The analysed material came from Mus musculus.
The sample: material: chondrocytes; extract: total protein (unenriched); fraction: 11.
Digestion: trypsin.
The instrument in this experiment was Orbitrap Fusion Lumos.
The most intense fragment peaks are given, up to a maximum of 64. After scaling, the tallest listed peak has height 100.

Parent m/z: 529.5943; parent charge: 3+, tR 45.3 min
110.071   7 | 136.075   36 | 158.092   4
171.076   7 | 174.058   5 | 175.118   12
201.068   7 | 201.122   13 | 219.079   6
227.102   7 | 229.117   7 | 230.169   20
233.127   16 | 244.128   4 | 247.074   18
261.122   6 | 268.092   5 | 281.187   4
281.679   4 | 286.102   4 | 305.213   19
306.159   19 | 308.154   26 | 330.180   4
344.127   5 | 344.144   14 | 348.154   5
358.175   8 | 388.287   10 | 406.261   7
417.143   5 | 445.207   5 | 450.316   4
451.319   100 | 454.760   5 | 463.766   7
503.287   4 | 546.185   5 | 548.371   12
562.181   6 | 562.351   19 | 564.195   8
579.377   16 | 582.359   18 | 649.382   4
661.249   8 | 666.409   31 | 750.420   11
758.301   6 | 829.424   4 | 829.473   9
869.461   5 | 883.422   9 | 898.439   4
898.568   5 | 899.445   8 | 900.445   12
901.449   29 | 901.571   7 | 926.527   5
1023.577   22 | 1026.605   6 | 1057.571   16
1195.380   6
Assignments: y1 +K[TMTpro] (451.319); y2 +Q (579.377); y3 +S (666.409); y4 +Y (829.473); y5 +P (926.527); y5++ (463.766); y6 +P (1023.577); b2 +MD (247.074); b5 +STE (564.195); b6 +P (661.249); b7 +P (758.301); y2-NH3 (562.351); y2-NH3++ (281.679); y3-NH3 (649.382); y5-H2O++ (454.760); y6-H2O++ (503.287); b4-H2O (417.143); b5-H2O (546.185); a2 (219.079); internal-EP (227.102); internal-PY-CO (233.127); internal-PY (261.122); internal-PYS (348.154); internal-PPY (358.175); internal-PPYS (445.207); imm(Y) (136.075); cleaved tag (305.213)
Peptide call: MDSTEPPYSQK[TMTpro]
Posterior probability: 99%
Other contenders: n/a
Elemental formula: C62[13C]7H108N14[15N]2O24S | Calculated monoisotopic mass: 1585.7619 Da | Mass error: -0.5 ppm | Bonds covered: 7 of 10